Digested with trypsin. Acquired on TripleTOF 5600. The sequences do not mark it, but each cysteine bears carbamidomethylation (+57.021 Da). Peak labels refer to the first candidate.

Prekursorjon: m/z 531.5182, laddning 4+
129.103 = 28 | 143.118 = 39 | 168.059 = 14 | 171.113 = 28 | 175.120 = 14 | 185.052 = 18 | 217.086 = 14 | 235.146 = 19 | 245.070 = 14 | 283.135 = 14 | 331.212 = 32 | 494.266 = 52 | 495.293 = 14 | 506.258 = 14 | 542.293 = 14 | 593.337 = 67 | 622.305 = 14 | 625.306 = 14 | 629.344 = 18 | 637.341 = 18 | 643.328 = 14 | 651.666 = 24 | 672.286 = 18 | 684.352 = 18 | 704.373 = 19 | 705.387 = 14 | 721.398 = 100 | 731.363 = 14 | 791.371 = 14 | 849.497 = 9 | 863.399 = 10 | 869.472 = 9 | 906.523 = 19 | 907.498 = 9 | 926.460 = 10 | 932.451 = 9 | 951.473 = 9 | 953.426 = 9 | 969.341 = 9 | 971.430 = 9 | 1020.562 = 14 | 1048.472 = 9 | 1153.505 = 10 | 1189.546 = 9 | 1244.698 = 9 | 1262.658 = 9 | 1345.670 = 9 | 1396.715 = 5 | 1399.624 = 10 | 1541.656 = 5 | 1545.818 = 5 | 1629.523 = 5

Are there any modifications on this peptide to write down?
Yes, the peptide carries oxidation on M5.

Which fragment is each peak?
y1 (175.12), y3 (331.21), y4 (494.27), y5 (593.34), y6 (721.40), y7 (849.50), y8 (906.52), y9 (1020.56), y17+++ (651.67), b2 (171.11), y6-NH3 (704.37), y11-H2O (1244.70), a2 (143.12)

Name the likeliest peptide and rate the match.
AVDEM[+15.9949]NGKELNGKQVYVGR
Estimated confidence: almost certain, 99%

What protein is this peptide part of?
Polyadenylate-binding protein (A0A8C1RNF7), residues 247 to 265 (shared; other genes: 27).